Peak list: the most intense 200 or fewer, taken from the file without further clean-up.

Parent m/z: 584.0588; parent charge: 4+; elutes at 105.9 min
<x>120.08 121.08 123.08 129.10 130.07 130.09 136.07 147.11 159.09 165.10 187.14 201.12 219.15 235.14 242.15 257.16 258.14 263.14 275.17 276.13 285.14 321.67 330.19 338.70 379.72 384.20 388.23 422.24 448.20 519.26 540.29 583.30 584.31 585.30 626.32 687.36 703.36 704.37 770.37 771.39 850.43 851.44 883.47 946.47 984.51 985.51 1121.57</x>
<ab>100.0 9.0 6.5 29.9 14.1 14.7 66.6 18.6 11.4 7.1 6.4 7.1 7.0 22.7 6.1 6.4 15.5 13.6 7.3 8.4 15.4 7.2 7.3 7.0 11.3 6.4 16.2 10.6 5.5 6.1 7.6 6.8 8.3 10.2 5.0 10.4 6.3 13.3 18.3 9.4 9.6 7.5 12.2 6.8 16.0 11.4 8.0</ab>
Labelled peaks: 147.11: y1 +K | 275.17: y2 +Q | 422.24: y3 +F | 770.37: y6 +GQY | 883.47: y7 +L | 984.51: y8 +T | 1121.57: y9 +H | 129.10: b2²⁺ +KK | 704.37: b5 +WNF | 130.09: y1-NH3 | 257.16: y2-H2O | 258.14: y2-NH3 | 626.32: y10-NH3²⁺ | 540.29: b4-NH3 | 687.36: b5-NH3 | 235.14: int(VY-CO) | 263.14: int(VY) | 276.13: int(FQ) | 285.14: int(FH) | 384.20: int(VFH) | 448.20: int(WNF) | 120.08: Imm-F | 136.07: Imm-Y | 159.09: Imm-W | 121.08: Imm-F isotope | 985.51: y8 isotope
Best hit: KKWNFVYVFHTLGQYFQK 90%
Chemical formula: C116H161N27O25
Calculated monoisotopic mass: 2332.2157 Da
Bonds covered: 9 of 17
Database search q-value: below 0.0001
Species: Rattus norvegicus
Measured neutral mass: 2332.206 Da
Order not fixed by the main ion series: W3-F5, V6-F9, G13-Y15

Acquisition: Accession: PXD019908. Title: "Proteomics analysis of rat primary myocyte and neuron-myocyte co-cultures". The analysed material came from Rattus norvegicus. The digestion used trypsin. Instrument: Q Exactive.